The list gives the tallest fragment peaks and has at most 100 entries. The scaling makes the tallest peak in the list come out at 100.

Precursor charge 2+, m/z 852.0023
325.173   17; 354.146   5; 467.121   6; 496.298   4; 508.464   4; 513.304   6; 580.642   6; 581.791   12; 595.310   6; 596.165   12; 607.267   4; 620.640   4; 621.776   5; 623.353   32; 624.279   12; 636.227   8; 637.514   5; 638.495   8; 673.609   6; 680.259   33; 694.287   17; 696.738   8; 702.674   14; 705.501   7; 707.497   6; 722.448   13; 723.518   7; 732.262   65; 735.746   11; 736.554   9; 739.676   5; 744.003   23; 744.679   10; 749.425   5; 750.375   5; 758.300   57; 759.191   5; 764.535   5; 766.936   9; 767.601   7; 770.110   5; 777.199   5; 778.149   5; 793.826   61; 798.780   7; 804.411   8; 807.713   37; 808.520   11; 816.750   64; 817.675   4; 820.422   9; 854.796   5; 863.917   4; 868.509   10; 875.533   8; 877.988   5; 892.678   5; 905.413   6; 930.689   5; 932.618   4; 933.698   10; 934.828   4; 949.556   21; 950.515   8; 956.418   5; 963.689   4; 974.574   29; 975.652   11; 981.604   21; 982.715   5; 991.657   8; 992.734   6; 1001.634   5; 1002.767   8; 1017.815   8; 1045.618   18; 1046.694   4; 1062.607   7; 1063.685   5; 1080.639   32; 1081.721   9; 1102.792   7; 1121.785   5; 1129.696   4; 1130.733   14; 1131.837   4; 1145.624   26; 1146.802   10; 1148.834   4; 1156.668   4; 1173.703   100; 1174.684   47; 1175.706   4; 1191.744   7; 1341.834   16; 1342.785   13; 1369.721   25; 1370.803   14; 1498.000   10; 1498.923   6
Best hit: [Gln->pyro-Glu]-QELLRVLRAQPVQVA, 90%
Chemical formula: C76H131N23O21
Calculated monoisotopic mass: 1701.9890 Da
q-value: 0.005
From protein: Gelsolin (GSN, P06396)
Protein positions: 619-633
Assignments:
mz,ion
1173.70,b10-17
623.35,b5
1080.64,y10
974.57,b8-17
981.60,y9
1045.62,b9-17
722.45,b6
868.51,y8
1062.61,b9
513.30,y5
749.43,b13-17^2
496.30,b8^2

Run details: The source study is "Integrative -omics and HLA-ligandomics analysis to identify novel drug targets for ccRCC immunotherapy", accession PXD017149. organism=Homo sapiens. HLA ligandomics of clear cell renal cell carcinoma tumors, paired non-tumor kidney tissue and benign tissues was used to find tumor-exclusive HLA-presented peptides. These were intersected with ccRCC-enriched pathway genes from transcriptomics to propose immunotherapy targets. Sample conditions: material: tumor tissue; clinical group: clear cell renal cell carcinoma; extract: HLA class II peptides (Tü39 and L243 immunoprecipitation). Take into account that no protease digestion was applied to these peptides. Instrument: LTQ Orbitrap, CID.